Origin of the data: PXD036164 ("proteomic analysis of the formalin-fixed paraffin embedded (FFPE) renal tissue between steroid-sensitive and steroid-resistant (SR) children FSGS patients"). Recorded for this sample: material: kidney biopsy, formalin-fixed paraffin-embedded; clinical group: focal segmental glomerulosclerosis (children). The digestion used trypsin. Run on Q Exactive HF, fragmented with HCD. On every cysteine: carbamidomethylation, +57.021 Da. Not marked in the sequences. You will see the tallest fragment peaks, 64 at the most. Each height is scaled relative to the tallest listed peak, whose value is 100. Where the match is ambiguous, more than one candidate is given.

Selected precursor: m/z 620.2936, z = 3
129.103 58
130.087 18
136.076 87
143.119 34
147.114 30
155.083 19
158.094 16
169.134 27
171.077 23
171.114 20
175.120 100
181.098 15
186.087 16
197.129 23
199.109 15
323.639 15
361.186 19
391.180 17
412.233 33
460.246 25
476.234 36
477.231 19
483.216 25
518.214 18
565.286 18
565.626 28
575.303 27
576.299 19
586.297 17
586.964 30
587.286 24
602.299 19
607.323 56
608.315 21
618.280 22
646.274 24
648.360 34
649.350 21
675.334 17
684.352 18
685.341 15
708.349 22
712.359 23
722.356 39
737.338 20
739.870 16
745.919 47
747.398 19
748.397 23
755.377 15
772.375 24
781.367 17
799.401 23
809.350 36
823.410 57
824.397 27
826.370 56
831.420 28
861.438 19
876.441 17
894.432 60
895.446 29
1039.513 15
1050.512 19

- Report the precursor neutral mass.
  1857.859 Da, from (m/z − 1.00728) × 3.

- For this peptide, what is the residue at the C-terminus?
  R, that is, arginine.

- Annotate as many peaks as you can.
  175.120 = y(1); 136.076 = imm(Y); 894.432 = y(8); 823.410 = y(7); 607.323 = y(5); 722.356 = y(6); 809.350 = b(7); 483.216 = b(8) 2+; 460.246 = y(4); 646.274 = b(6); 618.280 = a(6); 1050.512 = y(9); 361.186 = y(3); 518.214 = b(5); 876.441 = y(8)-H2O; 158.094 = y(1)-NH3; 181.098 = y(3) 2+; 323.639 = b(6) 2+

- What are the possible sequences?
  HAHGDQYK[Formyl]ATDFVADR
ID confidence: 90%

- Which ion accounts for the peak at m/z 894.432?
  The identity of the m/z 894.432 peak is y(8): the last 8 residues (ATDFVADR), charge 1+.

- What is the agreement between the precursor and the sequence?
  Using the theoretical m/z of 620.2871, one obtains an error of +10.5 ppm.